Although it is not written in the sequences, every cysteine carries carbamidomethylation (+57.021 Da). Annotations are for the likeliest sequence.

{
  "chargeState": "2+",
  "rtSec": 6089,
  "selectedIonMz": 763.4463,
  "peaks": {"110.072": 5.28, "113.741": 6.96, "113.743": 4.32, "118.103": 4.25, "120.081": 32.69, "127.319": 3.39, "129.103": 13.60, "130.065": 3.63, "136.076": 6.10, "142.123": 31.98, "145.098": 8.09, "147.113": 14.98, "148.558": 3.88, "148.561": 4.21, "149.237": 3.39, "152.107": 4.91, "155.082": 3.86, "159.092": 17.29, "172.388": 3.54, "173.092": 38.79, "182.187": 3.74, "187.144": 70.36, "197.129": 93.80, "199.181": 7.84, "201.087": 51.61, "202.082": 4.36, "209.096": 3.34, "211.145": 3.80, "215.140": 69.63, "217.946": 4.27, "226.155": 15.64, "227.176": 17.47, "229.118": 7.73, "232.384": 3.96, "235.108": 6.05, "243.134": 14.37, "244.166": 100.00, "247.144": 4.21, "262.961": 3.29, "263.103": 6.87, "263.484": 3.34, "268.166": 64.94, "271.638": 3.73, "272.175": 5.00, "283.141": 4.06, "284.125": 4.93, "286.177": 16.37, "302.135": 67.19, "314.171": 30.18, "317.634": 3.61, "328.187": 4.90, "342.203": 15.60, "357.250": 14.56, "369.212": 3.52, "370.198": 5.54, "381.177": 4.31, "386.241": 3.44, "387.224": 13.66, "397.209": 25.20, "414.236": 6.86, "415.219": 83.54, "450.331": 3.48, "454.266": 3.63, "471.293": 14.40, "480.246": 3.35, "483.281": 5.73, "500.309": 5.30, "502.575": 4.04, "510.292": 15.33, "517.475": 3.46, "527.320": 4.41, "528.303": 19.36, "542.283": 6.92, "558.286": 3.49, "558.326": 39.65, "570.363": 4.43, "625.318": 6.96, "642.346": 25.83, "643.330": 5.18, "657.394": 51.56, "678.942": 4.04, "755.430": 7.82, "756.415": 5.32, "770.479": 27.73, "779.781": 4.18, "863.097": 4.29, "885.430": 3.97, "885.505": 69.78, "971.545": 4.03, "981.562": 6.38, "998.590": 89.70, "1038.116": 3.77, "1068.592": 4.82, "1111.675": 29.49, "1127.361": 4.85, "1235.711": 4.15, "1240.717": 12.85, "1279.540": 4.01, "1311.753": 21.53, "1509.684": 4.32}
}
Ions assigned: 147.113 -> y1 +K, 244.166 -> y2 +P, 357.250 -> y3 +L, 471.293 -> y4 +N, 558.326 -> y5 +S, 657.394 -> y6 +V, 770.479 -> y7 +I, 885.505 -> y8 +D, 998.590 -> y9 +L, 1111.675 -> y10 +I, 1240.717 -> y11 +E, 1311.753 -> y12 +A, 215.140 -> b2 +IT, 286.177 -> b3 +A, 415.219 -> b4 +E, 528.303 -> b5 +I, 756.415 -> b7 +LD, 129.103 -> y1-H2O, 226.155 -> y2-H2O, 454.266 -> y4-NH3, 981.562 -> y9-NH3, 197.129 -> b2-H2O, 268.166 -> b3-H2O, 397.209 -> b4-H2O, 510.292 -> b5-H2O, 187.144 -> a2, 387.224 -> a4, 500.309 -> a5, 145.098 -> internal TA-CO, 155.082 -> internal TA-H2O, 173.092 -> internal TA, 199.181 -> internal IL-CO, 201.087 -> internal AE, 202.082 -> internal SN, 211.145 -> internal LP, 227.176 -> internal IL, 229.118 -> internal LD, 243.134 -> internal EI, 284.125 -> internal TAE-H2O, 302.135 -> internal TAE, 314.171 -> internal AEI, 328.187 -> internal DIV, 342.203 -> internal ILD, 414.236 -> internal IVSN
Matches: {"ITAEILDIVSNLPK": "99%"}
Molecular formula: C69H120N16O22; Backbone bonds with an ion: 12 of 13; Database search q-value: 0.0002; Neutral mass: 1524.878 Da; Order taken from the database: I1-T2

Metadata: Peptides were generated by digestion with trypsin. Instrument used: Q Exactive.